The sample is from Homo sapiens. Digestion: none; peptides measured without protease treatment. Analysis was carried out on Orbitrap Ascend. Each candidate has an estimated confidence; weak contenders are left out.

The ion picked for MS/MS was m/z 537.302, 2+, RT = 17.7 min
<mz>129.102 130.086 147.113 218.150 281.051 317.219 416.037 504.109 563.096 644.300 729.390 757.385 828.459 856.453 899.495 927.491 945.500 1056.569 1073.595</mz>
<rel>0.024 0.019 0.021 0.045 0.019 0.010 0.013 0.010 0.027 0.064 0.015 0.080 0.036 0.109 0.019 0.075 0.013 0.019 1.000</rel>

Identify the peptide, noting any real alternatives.
RTQEEIVAK (confident)

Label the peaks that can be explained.
129.102 [y1-H2O]; 130.086 [y1-NH3]; 147.113 [y1]; 218.150 [y2]; 317.219 [y3]; 644.300 [b5]; 729.390 [a6]; 757.385 [b6]; 828.459 [a7]; 856.453 [b7]; 899.495 [a8]; 927.491 [b8]; 1073.595 [precursor]

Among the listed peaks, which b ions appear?
b5, b6, b7 and b8.